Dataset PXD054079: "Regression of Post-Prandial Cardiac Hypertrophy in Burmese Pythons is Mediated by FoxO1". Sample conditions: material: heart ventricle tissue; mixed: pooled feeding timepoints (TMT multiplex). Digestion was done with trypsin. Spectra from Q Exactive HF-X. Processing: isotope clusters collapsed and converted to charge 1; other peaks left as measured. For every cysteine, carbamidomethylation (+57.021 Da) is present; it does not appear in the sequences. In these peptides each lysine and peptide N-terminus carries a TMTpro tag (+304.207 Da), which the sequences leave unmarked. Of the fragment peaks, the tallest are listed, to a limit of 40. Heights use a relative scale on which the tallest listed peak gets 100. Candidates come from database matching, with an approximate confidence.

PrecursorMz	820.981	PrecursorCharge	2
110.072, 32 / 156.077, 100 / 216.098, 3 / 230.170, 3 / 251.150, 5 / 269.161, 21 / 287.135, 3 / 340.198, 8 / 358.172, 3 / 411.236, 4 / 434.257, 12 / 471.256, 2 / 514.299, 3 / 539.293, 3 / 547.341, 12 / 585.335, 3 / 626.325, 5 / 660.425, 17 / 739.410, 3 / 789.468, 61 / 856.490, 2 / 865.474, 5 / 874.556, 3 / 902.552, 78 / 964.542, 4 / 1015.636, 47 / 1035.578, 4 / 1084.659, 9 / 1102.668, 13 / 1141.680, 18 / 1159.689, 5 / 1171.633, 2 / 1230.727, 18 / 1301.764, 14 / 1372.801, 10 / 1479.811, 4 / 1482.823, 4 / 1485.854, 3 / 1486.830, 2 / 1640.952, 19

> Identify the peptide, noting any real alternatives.
ELIEIISGAAALH
Assignment confidence: 99%

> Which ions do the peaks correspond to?
110.072 [imm H], 156.077 [y1], 216.098 [int SGA], 251.150 [y2-H2O], 269.161 [y2], 287.135 [int SGAA], 340.198 [y3], 411.236 [y4], 434.257 [b1], 539.293 [y6], 547.341 [b2], 626.325 [y7], 660.425 [b3], 739.410 [y8], 789.468 [b4], 874.556 [a5], 902.552 [b5], 1015.636 [b6], 1084.659 [b7-H2O], 1102.668 [b7], 1141.680 [b8-H2O], 1159.689 [b8], 1230.727 [b9], 1301.764 [b10], 1372.801 [b11], 1640.952 [precursor]

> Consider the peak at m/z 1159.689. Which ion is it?
m/z 1159.689 is assigned as b8, that is, the first 8 residues (ELIEIISG), charge 1+.

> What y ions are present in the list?
y1, y2, y3, y4, y6, y7 and y8.

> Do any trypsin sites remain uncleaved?
There are none.

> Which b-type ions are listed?
b1, b2, b3, b4, b5, b6, b7, b8, b9, b10 and b11.